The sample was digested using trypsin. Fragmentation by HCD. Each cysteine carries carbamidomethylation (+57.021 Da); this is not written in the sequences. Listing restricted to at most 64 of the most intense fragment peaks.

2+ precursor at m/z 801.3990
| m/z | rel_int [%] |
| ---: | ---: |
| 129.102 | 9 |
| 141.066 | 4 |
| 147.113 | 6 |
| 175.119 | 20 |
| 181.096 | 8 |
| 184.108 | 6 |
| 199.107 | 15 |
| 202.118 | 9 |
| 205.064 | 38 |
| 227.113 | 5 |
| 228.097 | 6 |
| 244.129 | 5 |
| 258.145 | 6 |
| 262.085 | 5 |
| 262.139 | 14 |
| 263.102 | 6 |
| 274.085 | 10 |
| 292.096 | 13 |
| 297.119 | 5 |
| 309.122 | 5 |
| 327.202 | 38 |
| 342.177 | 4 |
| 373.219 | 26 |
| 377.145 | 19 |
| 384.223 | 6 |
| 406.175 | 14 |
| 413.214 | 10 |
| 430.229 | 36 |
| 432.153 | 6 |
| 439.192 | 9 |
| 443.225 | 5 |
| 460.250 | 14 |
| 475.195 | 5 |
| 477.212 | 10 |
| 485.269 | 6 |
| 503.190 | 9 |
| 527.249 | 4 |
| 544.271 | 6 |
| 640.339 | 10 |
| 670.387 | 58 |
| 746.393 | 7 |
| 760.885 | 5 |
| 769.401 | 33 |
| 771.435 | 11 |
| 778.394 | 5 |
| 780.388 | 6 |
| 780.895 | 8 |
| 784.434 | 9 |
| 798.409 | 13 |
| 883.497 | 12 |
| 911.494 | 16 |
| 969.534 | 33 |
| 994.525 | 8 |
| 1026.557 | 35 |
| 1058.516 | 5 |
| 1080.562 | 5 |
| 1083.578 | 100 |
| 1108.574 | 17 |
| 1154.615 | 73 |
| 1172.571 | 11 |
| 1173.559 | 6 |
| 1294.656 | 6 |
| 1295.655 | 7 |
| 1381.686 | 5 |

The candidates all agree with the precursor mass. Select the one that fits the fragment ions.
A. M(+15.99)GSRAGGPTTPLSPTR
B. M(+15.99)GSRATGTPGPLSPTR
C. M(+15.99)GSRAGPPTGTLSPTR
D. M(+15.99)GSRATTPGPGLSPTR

A, that is, M(+15.99)GSRAGGPTTPLSPTR. How many b and y ions does each candidate match? 12 for A, 8 for B, 8 for C and 8 for D.

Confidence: probable, 90%
Peak annotations: b2-CH4SO 141.066, y1 175.119, int. PT-H2O 181.096, int. PT 199.107, b2 205.064, b3-CH4SO 228.097, b3-H2O 274.085, b3 292.096, y3 373.219, y4-NH3 443.225, y4 460.250, y9++ 485.269, y6 670.387, y7 771.435, y9 969.534, y10 1026.557, y11 1083.578, y12 1154.615